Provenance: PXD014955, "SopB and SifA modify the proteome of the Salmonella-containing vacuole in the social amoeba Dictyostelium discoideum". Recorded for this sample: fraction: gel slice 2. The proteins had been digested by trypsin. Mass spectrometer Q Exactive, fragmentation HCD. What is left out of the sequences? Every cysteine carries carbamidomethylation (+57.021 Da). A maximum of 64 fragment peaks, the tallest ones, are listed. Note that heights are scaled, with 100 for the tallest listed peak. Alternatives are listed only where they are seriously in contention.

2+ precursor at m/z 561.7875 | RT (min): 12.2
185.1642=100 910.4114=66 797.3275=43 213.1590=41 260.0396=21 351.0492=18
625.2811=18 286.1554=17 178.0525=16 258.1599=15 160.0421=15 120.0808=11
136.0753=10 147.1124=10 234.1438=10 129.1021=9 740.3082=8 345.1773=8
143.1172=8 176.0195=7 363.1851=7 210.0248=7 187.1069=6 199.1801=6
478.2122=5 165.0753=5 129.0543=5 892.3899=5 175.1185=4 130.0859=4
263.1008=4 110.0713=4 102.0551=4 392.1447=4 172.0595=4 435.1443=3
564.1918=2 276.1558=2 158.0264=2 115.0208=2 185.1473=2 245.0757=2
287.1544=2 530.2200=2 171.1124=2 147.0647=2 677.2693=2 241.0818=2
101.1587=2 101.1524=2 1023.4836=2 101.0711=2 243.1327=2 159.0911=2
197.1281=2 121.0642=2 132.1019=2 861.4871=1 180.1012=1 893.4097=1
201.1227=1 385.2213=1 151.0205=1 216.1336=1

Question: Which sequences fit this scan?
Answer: {"VIIGDFDESK": 0.99}

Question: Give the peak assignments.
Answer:
102.06	imm. E
120.08	imm. F
129.10	y1-H2O
130.09	y1-NH3
143.12	int. IG-CO
147.11	y1
171.11	int. IG
185.16	a2
213.16	b2
216.13	y2-H2O
234.14	y2
245.08	int. DE
263.10	int. DF
345.18	y3-H2O
363.19	y3
392.14	int. FDE
478.21	y4
625.28	y5
740.31	y6
797.33	y7
910.41	y8

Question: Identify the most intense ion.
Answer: You are looking at a2 at m/z 185.1642, which corresponds to the first 2 residues (VI), charge 1+, minus CO.

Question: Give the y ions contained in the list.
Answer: y1, y2, y3, y4, y5, y6, y7 and y8.

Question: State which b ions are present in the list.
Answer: b2.

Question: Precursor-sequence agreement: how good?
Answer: The theoretical m/z is 561.7875, which gives an error of 0.0 ppm.